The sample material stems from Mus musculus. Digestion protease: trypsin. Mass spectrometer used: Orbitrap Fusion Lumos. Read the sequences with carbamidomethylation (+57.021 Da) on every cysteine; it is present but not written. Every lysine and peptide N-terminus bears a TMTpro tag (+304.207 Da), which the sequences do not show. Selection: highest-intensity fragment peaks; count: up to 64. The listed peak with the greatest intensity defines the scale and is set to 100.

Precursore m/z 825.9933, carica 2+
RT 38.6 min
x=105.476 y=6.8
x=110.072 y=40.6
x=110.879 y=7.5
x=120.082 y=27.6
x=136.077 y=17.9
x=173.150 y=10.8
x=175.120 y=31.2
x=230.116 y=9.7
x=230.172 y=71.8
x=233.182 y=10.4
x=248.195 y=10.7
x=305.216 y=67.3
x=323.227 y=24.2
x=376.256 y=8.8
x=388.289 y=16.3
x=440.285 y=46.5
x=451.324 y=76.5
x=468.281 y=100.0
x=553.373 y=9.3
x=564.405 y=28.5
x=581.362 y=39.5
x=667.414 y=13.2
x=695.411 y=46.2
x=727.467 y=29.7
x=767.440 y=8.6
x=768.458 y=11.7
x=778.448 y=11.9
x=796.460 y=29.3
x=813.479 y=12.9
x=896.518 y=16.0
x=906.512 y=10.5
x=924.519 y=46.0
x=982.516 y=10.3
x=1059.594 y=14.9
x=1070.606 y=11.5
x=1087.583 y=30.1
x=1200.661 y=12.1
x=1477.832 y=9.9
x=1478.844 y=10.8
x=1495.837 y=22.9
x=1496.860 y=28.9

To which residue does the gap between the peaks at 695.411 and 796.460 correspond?
With a residue mass of 101.048, threonine (T) matches the gap of 101.049.

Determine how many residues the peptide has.
Residue count: 8.

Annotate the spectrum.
{"y1 +K": 451.324, "y2 +I": 564.405, "y3 +Y": 727.467, "y6 +NTQ": 1070.606, "b1 +Y": 468.281, "b2 +L": 581.362, "b3 +N": 695.411, "b4 +T": 796.460, "b5 +Q": 924.519, "b6 +Y": 1087.583, "b7 +I": 1200.661, "b4-H2O": 778.448, "b5-H2O": 906.512, "a1": 440.285, "a2": 553.373, "a3": 667.414, "a4": 768.458, "a5": 896.518, "a6": 1059.594, "internal TQ": 230.116, "immonium Y": 136.077, "tag ion": 305.216}

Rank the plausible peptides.
YLNTQYIK
Estimated confidence: confident, 99%
Other contenders: none

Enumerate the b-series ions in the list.
b1, b2, b3, b4, b5, b6 and b7.

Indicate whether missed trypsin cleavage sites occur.
No site was missed.